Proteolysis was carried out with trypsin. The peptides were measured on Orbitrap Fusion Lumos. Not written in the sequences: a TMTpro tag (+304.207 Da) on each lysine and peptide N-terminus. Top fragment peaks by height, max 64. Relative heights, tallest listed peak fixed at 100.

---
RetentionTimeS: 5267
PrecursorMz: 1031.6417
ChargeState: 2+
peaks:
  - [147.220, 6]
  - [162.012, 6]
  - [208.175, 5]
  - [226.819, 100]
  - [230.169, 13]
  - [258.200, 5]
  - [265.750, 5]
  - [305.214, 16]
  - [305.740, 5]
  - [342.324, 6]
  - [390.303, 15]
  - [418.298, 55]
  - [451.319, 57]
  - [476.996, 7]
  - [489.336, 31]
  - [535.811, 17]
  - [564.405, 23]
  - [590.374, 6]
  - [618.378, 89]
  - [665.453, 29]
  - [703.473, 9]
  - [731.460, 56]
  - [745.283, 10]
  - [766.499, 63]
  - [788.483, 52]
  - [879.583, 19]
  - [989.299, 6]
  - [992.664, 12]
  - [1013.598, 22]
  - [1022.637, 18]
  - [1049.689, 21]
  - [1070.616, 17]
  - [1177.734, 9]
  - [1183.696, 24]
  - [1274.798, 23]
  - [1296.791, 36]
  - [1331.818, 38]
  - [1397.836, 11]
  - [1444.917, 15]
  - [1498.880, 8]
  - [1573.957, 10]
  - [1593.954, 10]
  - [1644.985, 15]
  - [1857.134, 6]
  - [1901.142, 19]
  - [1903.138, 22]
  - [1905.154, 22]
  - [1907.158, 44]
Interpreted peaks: 451.319 = y_1+ +K | 564.405 = y_2+ +L | 665.453 = y_3+ +T | 766.499 = y_4+ +T | 879.583 = y_5+ +I | 992.664 = y_6+ +L | 1049.689 = y_7+ +G | 1274.798 = y_9+ +PQ | 1331.818 = y_10+ +G | 1444.917 = y_11+ +L | 1573.957 = y_12+ +E | 1644.985 = y_13+ +A | 418.298 = b_1+ +L | 489.336 = b_2+ +A | 618.378 = b_3+ +E | 731.460 = b_4+ +L | 788.483 = b_5+ +G | 1013.598 = b_7+ +PQ | 1070.616 = b_8+ +G | 1183.696 = b_9+ +L | 1296.791 = b_10+ +I | 1397.836 = b_11+ +T | 1498.880 = b_12+ +T | 1593.954 = b_13-H2O+ | 390.303 = a_1+ | 1022.637 = precursor-H2O++ | 305.214 = whole tag
ID: LAELGPQGLITTLK
How sure: 0.99
Chemical formula: C82[13C]14H166N18[15N]4O26
Calculated mass: 2061.2695 Da
Precursor error: -0.3 ppm
Bond coverage: 12 of 13
Residues whose order the peaks leave open: P6-Q7